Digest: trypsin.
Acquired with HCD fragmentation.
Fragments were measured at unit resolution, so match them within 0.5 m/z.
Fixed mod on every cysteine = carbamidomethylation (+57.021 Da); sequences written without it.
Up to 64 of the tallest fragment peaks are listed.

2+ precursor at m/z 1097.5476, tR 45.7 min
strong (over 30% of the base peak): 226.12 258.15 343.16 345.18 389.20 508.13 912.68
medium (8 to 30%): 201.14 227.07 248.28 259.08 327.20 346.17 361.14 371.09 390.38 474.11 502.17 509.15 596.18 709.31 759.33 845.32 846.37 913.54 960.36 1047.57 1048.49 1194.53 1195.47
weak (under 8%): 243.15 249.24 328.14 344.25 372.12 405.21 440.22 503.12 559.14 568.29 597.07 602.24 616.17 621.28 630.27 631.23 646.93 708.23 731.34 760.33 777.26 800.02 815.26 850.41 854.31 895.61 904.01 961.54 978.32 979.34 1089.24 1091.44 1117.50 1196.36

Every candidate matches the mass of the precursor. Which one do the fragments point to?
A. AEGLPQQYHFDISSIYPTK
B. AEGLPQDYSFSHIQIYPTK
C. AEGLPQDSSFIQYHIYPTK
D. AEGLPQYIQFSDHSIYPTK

Which one? D, AEGLPQYIQFSDHSIYPTK. The number of matched b and y ions is 11 for A, 12 for B, 10 for C and 16 for D.

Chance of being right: 99%
Peak annotations: y2 at 248.28; y3 at 345.18; y4 at 508.13; y5 at 621.28; y6 at 708.23; y7 at 845.32; y8 at 960.36; y9 at 1047.57; y10 at 1194.53; y13 2+ at 800.02; y15 2+ at 912.68; b2 at 201.14; b3 at 258.15; b4 at 371.09; b6 at 596.18; b7 at 759.33; y3-H2O at 327.20; y12-H2O 2+ at 709.31; b8-H2O at 854.31; a4 at 343.16; a5 at 440.22; a6 at 568.29; a7 at 731.34; b7 isotope at 760.33; y7 isotope at 846.37; y10 isotope at 1195.47